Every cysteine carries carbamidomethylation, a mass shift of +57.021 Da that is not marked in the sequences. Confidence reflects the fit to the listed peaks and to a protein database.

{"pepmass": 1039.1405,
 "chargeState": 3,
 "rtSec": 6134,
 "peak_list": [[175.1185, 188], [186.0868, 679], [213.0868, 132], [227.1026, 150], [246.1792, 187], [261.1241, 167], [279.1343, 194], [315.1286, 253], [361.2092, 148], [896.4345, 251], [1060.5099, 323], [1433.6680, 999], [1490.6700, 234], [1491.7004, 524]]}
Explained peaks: b2 = 186.0868, y2 = 246.1792, PY internal = 261.1241, b3 = 315.1286, y3 = 361.2092, y7 = 896.4345, y12 = 1433.6680
Candidate: GQEYM(ox)WWNNVETKPYGGYPQFYDVK (85%); none of these (15%)
Elemental formula: C146H195N33O42S
Calculated mass: 3114.3858 Da
Mass error: +4.4 ppm
Explained intensity: 61%
Bond coverage: 6 of 24
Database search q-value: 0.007
Precursor neutral mass: 3114.400 Da
Residues the ladder does not order: G1-Q2, Y4-K13, P14-Y18, P19-Y22, V24-K25

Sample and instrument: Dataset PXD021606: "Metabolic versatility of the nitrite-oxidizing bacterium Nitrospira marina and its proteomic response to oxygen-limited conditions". Origin (species): Nitrospira marina Nb-295. The sample: strain: Nb-295; material: cells. Proteins were subjected to digestion with trypsin. Mass spectrometer used: Q Exactive.